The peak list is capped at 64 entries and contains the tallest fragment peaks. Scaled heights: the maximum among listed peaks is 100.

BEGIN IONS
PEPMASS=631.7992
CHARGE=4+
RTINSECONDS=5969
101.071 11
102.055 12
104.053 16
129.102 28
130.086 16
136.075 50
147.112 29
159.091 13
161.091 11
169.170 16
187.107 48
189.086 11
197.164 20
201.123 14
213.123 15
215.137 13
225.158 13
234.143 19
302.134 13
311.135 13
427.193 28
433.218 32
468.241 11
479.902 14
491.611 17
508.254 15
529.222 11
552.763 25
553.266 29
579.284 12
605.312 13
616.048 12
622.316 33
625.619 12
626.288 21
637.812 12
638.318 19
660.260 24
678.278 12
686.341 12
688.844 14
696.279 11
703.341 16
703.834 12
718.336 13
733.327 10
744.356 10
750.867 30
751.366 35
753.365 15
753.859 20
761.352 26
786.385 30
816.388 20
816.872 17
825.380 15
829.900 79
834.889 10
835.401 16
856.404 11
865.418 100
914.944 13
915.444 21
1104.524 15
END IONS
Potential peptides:
- TSTTSSMVASAEQPRGNVDEELSK, 0.90
Formula: C101H170N30O43S; Theoretical neutral mass: 2523.1759 Da; Mass error: -3.2 ppm; Intensity explained: 42%; Bond coverage: 11 of 23; Observed mass: 2523.168 Da; Order not shown by the fragments: T1-S2, T3-M7, P14-D19, E20-L22
Peak annotations: 101.071 is Imm-Q | 102.055 is Imm-E | 104.053 is Imm-M | 129.102 is y1-H2O | 130.086 is y1-NH3 | 147.112 is y1 | 161.091 is a2 | 189.086 is b2 | 234.143 is y2 | 605.312 is y5 | 622.316 is y11(2+) | 678.278 is b7-H2O | 686.341 is y12(2+) | 696.279 is b7 | 750.867 is y13(2+) | 751.366 is y13(2+) iso1 | 786.385 is y14(2+) | 829.900 is y15(2+) | 856.404 is y16-H2O(2+) | 865.418 is y16(2+) | 914.944 is y17(2+) | 915.444 is y8-H2O

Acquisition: Biological source: Homo sapiens. Sample conditions: material: colorectal tissue, microdissected cells (FFPE); clinical group: normal mucosa. For digestion, trypsin was used. The data were collected using HCD fragmentation.